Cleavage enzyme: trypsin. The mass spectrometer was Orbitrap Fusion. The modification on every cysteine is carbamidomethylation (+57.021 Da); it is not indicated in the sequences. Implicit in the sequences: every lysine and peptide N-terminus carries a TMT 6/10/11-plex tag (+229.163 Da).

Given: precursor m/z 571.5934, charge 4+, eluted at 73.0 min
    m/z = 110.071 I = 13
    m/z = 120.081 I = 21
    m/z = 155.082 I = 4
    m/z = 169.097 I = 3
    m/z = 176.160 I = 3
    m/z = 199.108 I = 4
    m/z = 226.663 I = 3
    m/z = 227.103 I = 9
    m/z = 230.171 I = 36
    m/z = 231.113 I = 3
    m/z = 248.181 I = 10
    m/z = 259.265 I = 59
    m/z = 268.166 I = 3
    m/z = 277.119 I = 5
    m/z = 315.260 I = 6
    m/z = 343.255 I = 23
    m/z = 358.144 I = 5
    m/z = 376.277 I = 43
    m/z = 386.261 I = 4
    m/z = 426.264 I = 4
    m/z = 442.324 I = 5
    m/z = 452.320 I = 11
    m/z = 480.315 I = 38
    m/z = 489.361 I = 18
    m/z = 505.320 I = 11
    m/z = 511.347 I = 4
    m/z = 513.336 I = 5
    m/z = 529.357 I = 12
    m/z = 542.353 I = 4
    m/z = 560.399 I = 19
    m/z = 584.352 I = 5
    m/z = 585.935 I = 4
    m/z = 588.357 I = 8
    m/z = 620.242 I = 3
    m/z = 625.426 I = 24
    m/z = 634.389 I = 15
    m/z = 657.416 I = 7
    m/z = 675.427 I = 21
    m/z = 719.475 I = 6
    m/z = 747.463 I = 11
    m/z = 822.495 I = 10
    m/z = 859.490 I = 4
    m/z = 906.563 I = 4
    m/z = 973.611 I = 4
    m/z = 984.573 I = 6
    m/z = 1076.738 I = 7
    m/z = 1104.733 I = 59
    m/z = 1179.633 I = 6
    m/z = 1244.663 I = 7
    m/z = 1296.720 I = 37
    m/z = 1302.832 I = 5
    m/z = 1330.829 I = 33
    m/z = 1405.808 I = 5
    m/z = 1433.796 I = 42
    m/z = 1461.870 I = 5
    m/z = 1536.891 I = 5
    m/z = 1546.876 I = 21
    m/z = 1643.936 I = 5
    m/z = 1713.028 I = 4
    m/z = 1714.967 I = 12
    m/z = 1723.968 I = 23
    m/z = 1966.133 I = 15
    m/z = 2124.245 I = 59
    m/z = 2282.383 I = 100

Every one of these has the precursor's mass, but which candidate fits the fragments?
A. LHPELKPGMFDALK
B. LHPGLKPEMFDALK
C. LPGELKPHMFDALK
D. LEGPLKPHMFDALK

B; LHPGLKPEMFDALK. Compare the matched b and y ions: 10 for A, 14 for B, 9 for C and 9 for D.

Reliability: near certain
Labelled peaks: 376.277 y1+, 489.361 y2+, 560.399 y3+, 675.427 y4+, 822.495 y5+, 1179.633 y8+, 1536.891 y9+, 343.255 b1+, 480.315 b2+, 634.389 b4+, 1104.733 b6+, 1330.829 b8+, 1461.870 b9+, 1723.968 b11+, 657.416 y4-H2O+, 315.260 a1+, 452.320 a2+, 1076.738 a6+, 1302.832 a8+, 155.082 internal PG, 199.108 internal PE-CO, 227.103 internal PE, 268.166 internal PGL, 358.144 internal PEM, 620.242 internal PEMFD, 625.426 internal PGLK, 110.071 imm(H), 120.081 imm(F), 230.171 cleaved tag